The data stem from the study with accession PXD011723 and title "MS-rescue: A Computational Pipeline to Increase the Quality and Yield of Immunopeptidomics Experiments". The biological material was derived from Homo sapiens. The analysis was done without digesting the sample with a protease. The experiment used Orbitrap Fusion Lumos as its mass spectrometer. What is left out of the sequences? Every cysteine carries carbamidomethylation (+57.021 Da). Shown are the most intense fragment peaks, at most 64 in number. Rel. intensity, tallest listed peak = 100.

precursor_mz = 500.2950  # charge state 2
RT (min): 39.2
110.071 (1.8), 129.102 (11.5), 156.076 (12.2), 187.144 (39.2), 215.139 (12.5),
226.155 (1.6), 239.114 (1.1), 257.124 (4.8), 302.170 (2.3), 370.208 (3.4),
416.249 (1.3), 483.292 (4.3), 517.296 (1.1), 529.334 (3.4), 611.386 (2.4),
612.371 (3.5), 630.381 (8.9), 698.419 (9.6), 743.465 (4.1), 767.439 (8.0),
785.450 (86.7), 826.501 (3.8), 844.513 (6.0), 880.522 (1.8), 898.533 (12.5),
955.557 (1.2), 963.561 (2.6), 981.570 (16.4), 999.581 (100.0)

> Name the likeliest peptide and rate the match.
TLSSKLLTH
Certainty: 99%

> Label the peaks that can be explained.
999.581 p+
785.450 y7+
187.144 a2+
898.533 y8+
215.139 b2+
156.076 y1+
698.419 y6+
630.381 b6+
767.439 y7-H2O+
844.513 b8+
257.124 y2+
483.292 y4+
743.465 b7+
826.501 b8-H2O+
612.371 b6-H2O+
370.208 y3+
611.386 y5+
302.170 b3+
110.071 imm. H
880.522 y8-H2O+
416.249 internal LSSK
517.296 b5+
239.114 y2-H2O+